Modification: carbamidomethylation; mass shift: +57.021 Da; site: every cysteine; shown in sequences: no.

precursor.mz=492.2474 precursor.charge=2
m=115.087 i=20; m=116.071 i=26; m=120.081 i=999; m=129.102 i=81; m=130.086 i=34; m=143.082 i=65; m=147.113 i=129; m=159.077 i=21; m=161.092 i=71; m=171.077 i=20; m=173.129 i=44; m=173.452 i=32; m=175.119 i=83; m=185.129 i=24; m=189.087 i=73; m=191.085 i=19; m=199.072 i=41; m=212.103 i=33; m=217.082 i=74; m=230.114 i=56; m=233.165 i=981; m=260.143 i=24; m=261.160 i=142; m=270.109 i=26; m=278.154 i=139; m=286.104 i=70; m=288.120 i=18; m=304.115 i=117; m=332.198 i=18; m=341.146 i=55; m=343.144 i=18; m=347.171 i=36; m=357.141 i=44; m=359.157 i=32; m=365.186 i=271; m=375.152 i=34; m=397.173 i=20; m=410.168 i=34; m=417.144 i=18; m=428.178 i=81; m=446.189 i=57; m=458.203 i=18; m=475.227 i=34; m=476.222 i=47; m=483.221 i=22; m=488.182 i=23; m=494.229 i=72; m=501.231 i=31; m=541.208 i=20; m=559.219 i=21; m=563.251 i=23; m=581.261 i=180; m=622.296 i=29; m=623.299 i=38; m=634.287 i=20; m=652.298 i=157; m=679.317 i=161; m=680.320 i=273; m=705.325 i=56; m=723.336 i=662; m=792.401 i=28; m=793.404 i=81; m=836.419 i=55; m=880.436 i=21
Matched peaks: 115.087 -> int AA-28, 120.081 -> F immonium, 129.102 -> y1-18, 130.086 -> y1-17, 143.082 -> int AA, 147.113 -> y1, 159.077 -> int AS, 185.129 -> int IA, 199.072 -> int SE-18, 212.103 -> int AAS-18, 217.082 -> int SE, 230.114 -> int AAS, 233.165 -> a2, 260.143 -> y2-18, 261.160 -> b2, 270.109 -> int ASE-18, 278.154 -> y2, 286.104 -> int SES-18, 288.120 -> int ASE, 304.115 -> int SES, 332.198 -> b3, 359.157 -> int AASE, 365.186 -> y3, 375.152 -> int ASES, 476.222 -> y4-18, 494.229 -> y4, 563.251 -> y5-18, 581.261 -> y5, 634.287 -> y6-18, 652.298 -> y6, 705.325 -> y7-18, 723.336 -> y7, 836.419 -> y8
Peptide: FIAASESMK 0.99
Mods: none
Molecular formula: C43H70N10O14S
Theoretical neutral mass: 982.4794 Da
Share of listed intensity explained: 75%
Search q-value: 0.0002
Protein match: Lipoprotein (HMPREF0397_0888, D5RCF3)
Protein positions: 38-46
Measured neutral mass: 982.480 Da
Order not fixed by the main ion series: none
Likely also present: TSIGFQGDR (2+), giving 175.119 -> y1, 189.087 -> b2, 347.171 -> y3, 475.227 -> y4, 622.296 -> y5, 679.317 -> y6, 792.401 -> y7

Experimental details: The sample derives from Fusobacterium nucleatum subsp. nucleatum ATCC 23726. Experimental condition: strain: ATCC 23726; material: cells; genome: NZ_CP028109.1. The enzyme used for digestion was trypsin. Acquired on Orbitrap Fusion with HCD.